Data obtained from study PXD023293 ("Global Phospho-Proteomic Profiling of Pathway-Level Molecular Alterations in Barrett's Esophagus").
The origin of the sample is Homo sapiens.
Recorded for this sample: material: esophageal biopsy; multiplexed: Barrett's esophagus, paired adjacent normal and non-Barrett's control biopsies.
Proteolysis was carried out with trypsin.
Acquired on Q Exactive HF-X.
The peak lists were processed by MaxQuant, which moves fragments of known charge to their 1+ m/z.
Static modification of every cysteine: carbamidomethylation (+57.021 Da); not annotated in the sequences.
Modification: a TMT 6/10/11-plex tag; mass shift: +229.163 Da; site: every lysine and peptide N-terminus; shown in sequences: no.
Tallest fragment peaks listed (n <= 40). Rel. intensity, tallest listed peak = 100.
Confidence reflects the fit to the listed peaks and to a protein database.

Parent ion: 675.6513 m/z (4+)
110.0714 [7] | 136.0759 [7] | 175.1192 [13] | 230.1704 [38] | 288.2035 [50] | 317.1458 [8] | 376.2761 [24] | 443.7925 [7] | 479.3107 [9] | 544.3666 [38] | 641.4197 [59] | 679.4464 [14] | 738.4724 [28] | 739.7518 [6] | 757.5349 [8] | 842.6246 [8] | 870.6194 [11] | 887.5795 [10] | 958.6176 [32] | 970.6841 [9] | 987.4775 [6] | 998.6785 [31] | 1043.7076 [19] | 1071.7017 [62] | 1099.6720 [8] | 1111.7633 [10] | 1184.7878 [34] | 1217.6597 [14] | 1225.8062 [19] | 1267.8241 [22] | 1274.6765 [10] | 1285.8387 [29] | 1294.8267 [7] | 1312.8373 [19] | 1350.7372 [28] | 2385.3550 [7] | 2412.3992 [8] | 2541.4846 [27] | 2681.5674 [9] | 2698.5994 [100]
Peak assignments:
  175.1192 y1
  288.2035 y2
  1217.6597 y8
  1274.6765 y9
  757.5349 b3
  870.6194 b4
  998.6785 b5
  1111.7633 b6
  1225.8062 b7
  1312.8373 b8
  2412.3992 b16
  1294.8267 b8-H2O
  842.6246 a4
  970.6841 a5
  230.1704 tag ion
Interpretation: KLGLQLNSLGPEACKDLR
Probability correct: 0.99
Could also be: none
Molecular formula: C110[13C]12H210N29[15N]3O33S; Theoretical neutral mass: 2698.5772 Da; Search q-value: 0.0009; Precursor neutral mass: 2698.576 Da